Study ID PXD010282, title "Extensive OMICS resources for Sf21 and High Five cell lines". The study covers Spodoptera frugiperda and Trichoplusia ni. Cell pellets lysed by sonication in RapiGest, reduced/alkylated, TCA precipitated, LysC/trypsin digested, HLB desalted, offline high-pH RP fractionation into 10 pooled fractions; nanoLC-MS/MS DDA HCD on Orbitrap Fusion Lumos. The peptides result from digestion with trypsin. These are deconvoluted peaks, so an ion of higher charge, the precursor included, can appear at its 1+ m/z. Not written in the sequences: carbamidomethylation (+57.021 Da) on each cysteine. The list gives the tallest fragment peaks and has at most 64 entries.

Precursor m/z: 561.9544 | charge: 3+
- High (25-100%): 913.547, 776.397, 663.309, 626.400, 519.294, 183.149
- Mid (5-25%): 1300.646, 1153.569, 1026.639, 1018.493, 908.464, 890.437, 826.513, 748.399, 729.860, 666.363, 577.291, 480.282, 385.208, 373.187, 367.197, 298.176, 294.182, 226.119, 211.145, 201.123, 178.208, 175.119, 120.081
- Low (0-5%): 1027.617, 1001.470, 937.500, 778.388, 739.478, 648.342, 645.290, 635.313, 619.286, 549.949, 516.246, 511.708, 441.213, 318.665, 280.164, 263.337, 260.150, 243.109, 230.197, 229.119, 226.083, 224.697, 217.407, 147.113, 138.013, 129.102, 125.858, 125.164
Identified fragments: 120.081 [immonium F] | 129.102 [y1-18] | 147.113 [y1] | 260.150 [y4^2] | 294.182 [y2] | 373.187 [QFP internal] | 516.246 [b4] | 519.294 [y4] | 635.313 [a5] | 663.309 [b5] | 666.363 [y5] | 748.399 [a6] | 776.397 [b6] | 890.437 [b7] | 908.464 [y7] | 1001.470 [b8-17] | 1018.493 [b8]
Potential peptides:
1) ERETFLNQFPQFK (0.99)
Chemical formula: C78H114N20O22; Calculated monoisotopic mass: 1682.8417 Da; Precursor mass error: -0.2 ppm; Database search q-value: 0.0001; Residues whose order the peaks leave open: E1-T4, P10-Q11